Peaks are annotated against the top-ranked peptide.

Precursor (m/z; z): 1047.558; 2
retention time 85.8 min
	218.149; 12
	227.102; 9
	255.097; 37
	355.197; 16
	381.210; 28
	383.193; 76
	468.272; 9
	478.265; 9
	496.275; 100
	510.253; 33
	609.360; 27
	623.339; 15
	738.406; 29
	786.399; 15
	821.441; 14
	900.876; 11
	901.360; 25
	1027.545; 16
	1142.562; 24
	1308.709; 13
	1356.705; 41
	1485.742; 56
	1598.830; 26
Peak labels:
1356.705 y12
1598.830 y14 +EL
383.193 b4
496.275 b5 +L
738.406 b7 +EL
478.265 b5-H2O
355.197 a4
Best hit: DLPGLELPHEHPAKQDGLK
ID confidence: less likely
Also possible: DLPGLLEPHEHPAKQDGLK [less likely]
The order of two neighbouring residues is in doubt.
Observed mass: 2093.101 Da

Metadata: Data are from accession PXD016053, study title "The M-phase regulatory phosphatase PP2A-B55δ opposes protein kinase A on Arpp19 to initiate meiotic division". The sample material stems from Xenopus laevis. Digestion: trypsin. Mass spectrometer used: Q Exactive Plus.